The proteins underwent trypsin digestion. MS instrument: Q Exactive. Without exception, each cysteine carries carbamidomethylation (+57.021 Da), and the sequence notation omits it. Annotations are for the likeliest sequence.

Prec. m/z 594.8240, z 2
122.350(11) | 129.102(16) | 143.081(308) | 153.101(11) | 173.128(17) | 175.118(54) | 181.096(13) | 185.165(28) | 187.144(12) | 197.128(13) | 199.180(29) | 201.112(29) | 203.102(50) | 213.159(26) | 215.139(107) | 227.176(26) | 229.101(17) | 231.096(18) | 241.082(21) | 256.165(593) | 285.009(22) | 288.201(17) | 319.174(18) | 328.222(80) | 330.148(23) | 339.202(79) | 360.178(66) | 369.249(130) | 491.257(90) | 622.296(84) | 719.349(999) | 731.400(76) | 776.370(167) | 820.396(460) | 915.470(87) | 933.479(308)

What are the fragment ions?
b1 143.081, y1 175.118, internal-LT-CO 187.144, internal-LT-H2O 197.128, internal-IL-CO 199.180, internal-LT 215.139, internal-IL 227.176, internal-PM 229.101, b2 256.165, y3 319.174, internal-ILT 328.222, internal-TPM 330.148, y7(2+) 360.178, b3 369.249, y5 491.257, y6 622.296, y7 719.349, y8 820.396, y9-H2O 915.470, y9 933.479

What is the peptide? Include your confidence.
(+43.01)-VILTPMTAGSR
Confidence: 85%
Other possibilities: none found

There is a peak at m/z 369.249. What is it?
m/z 369.249 is labelled b3, which refers to the first 3 residues (VIL), charge 1+.

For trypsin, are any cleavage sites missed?
No site was missed.

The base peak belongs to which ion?
The identity of the m/z 719.349 peak is y7: the last 7 residues (PMTAGSR), charge 1+.